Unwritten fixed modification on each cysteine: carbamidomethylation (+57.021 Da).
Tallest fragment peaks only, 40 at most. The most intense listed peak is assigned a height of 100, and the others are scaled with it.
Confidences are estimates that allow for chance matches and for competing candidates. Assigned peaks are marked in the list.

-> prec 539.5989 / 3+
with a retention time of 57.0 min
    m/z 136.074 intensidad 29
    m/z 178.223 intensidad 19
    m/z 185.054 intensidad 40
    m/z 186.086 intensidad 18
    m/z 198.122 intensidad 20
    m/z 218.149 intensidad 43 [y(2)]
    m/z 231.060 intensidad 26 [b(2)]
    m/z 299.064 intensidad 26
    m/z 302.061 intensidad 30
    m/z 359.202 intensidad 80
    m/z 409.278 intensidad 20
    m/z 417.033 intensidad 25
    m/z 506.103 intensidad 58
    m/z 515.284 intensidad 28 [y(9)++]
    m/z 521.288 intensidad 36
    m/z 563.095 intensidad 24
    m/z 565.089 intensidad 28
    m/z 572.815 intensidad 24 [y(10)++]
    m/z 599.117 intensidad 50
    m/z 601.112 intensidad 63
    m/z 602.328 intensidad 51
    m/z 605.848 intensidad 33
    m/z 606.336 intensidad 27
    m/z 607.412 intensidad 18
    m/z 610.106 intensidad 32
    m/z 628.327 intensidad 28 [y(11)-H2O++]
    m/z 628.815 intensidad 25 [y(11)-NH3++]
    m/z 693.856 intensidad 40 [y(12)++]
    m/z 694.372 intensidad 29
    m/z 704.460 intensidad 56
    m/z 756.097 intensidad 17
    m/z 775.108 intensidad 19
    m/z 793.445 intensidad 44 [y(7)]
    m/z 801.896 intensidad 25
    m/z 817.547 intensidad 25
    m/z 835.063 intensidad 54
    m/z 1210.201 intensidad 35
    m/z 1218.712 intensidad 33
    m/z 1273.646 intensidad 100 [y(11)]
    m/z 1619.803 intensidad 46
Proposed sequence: DDIEDVHSLFLDAK
Confidence: probable
Lower-ranked matches: none in contention
PTMs: none
Elemental formula: C71H109N17O26
Monoisotopic mass: 1615.7730 Da
Error: +1.2 ppm
Backbone bonds with an ion: 6 of 13
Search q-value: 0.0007
Measured neutral mass: 1615.775 Da

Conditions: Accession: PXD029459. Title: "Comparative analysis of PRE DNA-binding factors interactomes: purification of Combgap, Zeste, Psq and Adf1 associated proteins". The biological material was derived from Drosophila melanogaster. Conditions of this sample: strain: S2 cells; material: nuclear extract; extract: immunoprecipitation eluate. Proteins were proteolysed with trypsin. Mass spectrometer: Orbitrap Fusion Lumos.